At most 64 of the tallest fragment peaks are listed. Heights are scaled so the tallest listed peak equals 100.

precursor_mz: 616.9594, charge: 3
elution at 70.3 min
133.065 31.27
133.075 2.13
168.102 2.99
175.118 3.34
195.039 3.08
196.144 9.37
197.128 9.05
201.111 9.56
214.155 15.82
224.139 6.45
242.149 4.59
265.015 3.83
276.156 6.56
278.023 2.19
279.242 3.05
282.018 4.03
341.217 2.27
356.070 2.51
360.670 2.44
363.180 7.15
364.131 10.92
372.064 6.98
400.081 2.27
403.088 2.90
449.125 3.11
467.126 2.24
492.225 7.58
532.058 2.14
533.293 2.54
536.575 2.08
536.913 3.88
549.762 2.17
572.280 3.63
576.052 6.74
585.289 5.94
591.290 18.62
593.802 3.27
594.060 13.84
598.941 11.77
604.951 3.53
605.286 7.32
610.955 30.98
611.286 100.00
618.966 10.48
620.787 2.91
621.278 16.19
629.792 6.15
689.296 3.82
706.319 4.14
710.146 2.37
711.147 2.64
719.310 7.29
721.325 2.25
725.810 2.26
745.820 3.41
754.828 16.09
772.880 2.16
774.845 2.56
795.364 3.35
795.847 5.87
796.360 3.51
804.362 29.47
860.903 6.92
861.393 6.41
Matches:
- QLVAGVNYFLDVEMGR and a calcium ion in place of two protons (+37.947 Da), position not fixed by the fragments, probability 90%
Taxon: Mus musculus
Neutral mass: 1847.856 Da
Matched peaks: {"prec-NH3+++": 611.286, "prec-H2O+++": 610.955, "y14++": 804.362, "y5": 591.290, "y13++": 754.828, "a2": 214.155, "y4": 492.225, "y12++": 719.310, "y3": 363.180, "y15++": 860.903, "b2-H2O": 224.139, "y14-NH3++": 795.847, "b2": 242.149, "y14+++ isotope": 536.913, "y13-H2O++": 745.820, "y14-H2O++": 795.364, "y1": 175.118, "b3": 341.217, "y14+++": 536.575}

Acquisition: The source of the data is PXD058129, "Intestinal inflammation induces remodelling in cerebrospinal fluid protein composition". The sample was sourced from Mus musculus. Sample details: material: cerebrospinal fluid; extract: ENRICH-iST bead enrichment. Proteins were cut into peptides with trypsin. Acquisition was done on Q Exactive.